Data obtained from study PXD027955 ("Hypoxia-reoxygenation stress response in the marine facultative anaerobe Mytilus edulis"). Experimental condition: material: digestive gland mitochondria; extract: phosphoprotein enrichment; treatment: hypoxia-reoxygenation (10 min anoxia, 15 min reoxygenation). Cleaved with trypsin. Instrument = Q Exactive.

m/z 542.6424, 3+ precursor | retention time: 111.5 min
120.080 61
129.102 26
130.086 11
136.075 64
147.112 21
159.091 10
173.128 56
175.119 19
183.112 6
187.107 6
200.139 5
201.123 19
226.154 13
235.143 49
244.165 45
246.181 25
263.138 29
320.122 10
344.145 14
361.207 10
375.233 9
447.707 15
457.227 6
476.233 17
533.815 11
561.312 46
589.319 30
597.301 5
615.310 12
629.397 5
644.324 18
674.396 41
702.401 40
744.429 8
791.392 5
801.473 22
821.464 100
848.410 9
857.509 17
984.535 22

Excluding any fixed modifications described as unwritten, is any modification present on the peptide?
None.

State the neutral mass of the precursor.
(m/z − 1.00728) × 3 = 1624.905 Da.

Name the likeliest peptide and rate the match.
TVSGVNGPLVILDDVK (prob. 0.99)

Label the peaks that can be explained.
y1-H2O (129.10) | y1-NH3 (130.09) | y1 (147.11) | a2 (173.13) | b2-H2O (183.11) | b2 (201.12) | y2 (246.18) | internal-LDD (344.15) | y3 (361.21) | internal-ILDD (457.23) | y4 (476.23) | y5 (589.32) | b7-H2O (597.30) | b7 (615.31) | y6 (702.40) | y7 (801.47)

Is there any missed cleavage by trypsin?
No, none.

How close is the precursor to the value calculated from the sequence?
Error +1.1 ppm vs. calculated m/z 542.6418.

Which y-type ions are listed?
y1, y2, y3, y4, y5, y6 and y7.